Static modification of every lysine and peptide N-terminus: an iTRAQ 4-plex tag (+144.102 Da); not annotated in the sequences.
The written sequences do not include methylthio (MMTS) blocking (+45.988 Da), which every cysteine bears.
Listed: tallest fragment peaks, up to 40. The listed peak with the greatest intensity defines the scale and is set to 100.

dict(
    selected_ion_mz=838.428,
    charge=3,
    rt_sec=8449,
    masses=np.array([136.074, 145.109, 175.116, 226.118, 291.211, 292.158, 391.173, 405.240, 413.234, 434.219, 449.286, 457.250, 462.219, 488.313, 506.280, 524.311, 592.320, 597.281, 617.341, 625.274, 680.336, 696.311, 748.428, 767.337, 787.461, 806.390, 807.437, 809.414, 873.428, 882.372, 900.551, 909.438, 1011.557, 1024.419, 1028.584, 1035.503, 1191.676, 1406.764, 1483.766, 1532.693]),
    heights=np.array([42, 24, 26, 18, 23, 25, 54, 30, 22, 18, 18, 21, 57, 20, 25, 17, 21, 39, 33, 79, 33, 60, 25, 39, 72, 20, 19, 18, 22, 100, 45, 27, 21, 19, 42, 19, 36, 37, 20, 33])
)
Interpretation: MDAYAADPQSQYQLGIELLSR (highly likely, 90%)
Modified residues: only the fixed ones; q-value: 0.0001; Measured neutral mass: 2512.262 Da
Identified fragments:
136.07: Imm-Y
145.11: whole tag
175.12: y(1)
226.12: internal PQ
391.17: b(2)
413.23: internal LGIE
434.22: a(3)
462.22: b(3)
488.31: y(4)
597.28: a(4)
625.27: b(4)
696.31: b(5)
767.34: b(6)
787.46: y(7)
807.44: y(14)-18(2+)
882.37: b(7)
900.55: y(8)
1028.58: y(9)
1191.68: y(10)
1406.76: y(12)

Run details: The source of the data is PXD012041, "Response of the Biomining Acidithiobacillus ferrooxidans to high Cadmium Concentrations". The biological material was derived from Acidithiobacillus ferrooxidans ATCC 53993. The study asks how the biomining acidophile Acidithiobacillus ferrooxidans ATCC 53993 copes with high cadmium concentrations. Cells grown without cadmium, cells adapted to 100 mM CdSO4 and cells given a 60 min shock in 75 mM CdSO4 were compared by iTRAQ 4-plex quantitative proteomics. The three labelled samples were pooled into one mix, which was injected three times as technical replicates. Enzyme: trypsin. Mass spectrometer used: TripleTOF 5600.